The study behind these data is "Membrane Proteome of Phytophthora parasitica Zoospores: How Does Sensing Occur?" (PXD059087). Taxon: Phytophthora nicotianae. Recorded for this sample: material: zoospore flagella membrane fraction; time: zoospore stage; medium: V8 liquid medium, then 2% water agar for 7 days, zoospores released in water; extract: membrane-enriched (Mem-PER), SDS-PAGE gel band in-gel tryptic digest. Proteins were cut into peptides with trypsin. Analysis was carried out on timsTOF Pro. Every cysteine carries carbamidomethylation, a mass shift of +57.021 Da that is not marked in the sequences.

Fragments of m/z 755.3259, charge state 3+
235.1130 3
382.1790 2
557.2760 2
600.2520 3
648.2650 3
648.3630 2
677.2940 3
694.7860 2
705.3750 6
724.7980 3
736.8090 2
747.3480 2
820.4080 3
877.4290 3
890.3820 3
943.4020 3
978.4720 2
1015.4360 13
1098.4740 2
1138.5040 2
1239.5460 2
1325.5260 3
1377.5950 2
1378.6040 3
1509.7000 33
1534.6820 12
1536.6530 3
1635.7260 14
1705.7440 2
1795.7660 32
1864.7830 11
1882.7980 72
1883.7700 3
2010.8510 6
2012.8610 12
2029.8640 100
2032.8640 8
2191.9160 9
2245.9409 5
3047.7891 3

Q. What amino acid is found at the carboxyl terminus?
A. It is arginine (R).

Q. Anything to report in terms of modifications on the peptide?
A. No modifications to list.

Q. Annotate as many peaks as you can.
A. y7 (705.3750) | y8 (820.4080) | y9 (877.4290) | y10 (978.4720) | y11 (1138.5040) | y12 (1239.5460) | y15 (1534.6820) | y16 (1635.7260) | y17 (1795.7660) | y18 (1882.7980) | y19 (2029.8640) | y19^2 (1015.4360) | y19^3 (677.2940) | b3 (382.1790) | y18-H2O (1864.7830)

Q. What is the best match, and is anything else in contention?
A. AYFSCTSAHTCTGDGTGMALR (prob. 99%)